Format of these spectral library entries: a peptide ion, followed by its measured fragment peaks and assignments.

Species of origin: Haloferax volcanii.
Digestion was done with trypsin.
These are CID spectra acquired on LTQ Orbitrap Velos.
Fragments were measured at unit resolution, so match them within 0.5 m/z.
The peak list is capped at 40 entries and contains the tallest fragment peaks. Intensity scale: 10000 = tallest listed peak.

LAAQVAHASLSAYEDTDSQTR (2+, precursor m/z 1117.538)
m/z 707.5 intensiteit 10000 = y6
m/z 1076.5 intensiteit 8530
m/z 1473.9 intensiteit 8359
m/z 1450.7 intensiteit 6973
m/z 1272.8 intensiteit 6729 = y11
m/z 1305.5 intensiteit 6699
m/z 1473.0 intensiteit 6235 = y13
m/z 1079.0 intensiteit 5811
m/z 1681.2 intensiteit 5698 = y15
m/z 1753.0 intensiteit 5669 = y16 M+1
m/z 948.6 intensiteit 4868
m/z 1025.9 intensiteit 4670 = y19++
m/z 1544.3 intensiteit 4368
m/z 1752.2 intensiteit 4307 = y16
m/z 1049.7 intensiteit 4075 = b11
m/z 914.6 intensiteit 3799
m/z 1536.4 intensiteit 3752
m/z 1745.0 intensiteit 3416
m/z 1744.3 intensiteit 3289 = b17
m/z 1185.7 intensiteit 3262 = y10
m/z 822.5 intensiteit 3171 = y7
m/z 1942.4 intensiteit 2957
m/z 1474.8 intensiteit 2710
m/z 1528.0 intensiteit 2688 = b15
m/z 759.5 intensiteit 2617
m/z 1545.7 intensiteit 2457
m/z 491.4 intensiteit 2440 = y4
m/z 1254.9 intensiteit 2373
m/z 646.5 intensiteit 2214
m/z 1071.7 intensiteit 2056
m/z 951.3 intensiteit 2054
m/z 762.6 intensiteit 1995 = b8
m/z 1265.9 intensiteit 1947 = b13-H2O
m/z 746.6 intensiteit 1918
m/z 777.2 intensiteit 1909
m/z 563.5 intensiteit 1805
m/z 1331.6 intensiteit 1780
m/z 561.3 intensiteit 1779
m/z 1445.8 intensiteit 1621
m/z 436.3 intensiteit 1567
Probability correct: 99%

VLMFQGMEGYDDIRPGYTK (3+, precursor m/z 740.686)
m/z 1004.7 intensiteit 10000 = y17++
m/z 801.7 intensiteit 6235 = y14++
m/z 939.3 intensiteit 6030 = y16++
m/z 856.8 intensiteit 2620 = y15-H2O++ or y15-NH3++
m/z 866.1 intensiteit 1799
m/z 707.8 intensiteit 1628 = y12++ or y18+++
m/z 865.4 intensiteit 1509 = y15++
m/z 642.8 intensiteit 1393 = y11++
m/z 1061.4 intensiteit 1381 = y18++
m/z 670.1 intensiteit 1230 = y17+++
m/z 803.6 intensiteit 1168
m/z 857.6 intensiteit 1069
m/z 1005.5 intensiteit 916
m/z 921.8 intensiteit 698
m/z 624.4 intensiteit 697
m/z 874.6 intensiteit 677
m/z 712.5 intensiteit 638
m/z 773.3 intensiteit 606
m/z 571.7 intensiteit 602
m/z 981.9 intensiteit 516
m/z 643.8 intensiteit 512
m/z 695.8 intensiteit 510
m/z 664.1 intensiteit 478
m/z 794.2 intensiteit 468
m/z 606.4 intensiteit 444
m/z 834.6 intensiteit 444 = y7
m/z 670.7 intensiteit 428
m/z 808.2 intensiteit 425
m/z 614.5 intensiteit 413 = y10++
m/z 776.4 intensiteit 406
m/z 1078.3 intensiteit 404
m/z 711.7 intensiteit 399
m/z 873.1 intensiteit 385
m/z 399.3 intensiteit 370
m/z 899.6 intensiteit 347
m/z 996.7 intensiteit 341
m/z 851.1 intensiteit 335
m/z 826.1 intensiteit 330
m/z 802.5 intensiteit 322
m/z 344.3 intensiteit 315 = b3
Probability correct: 99%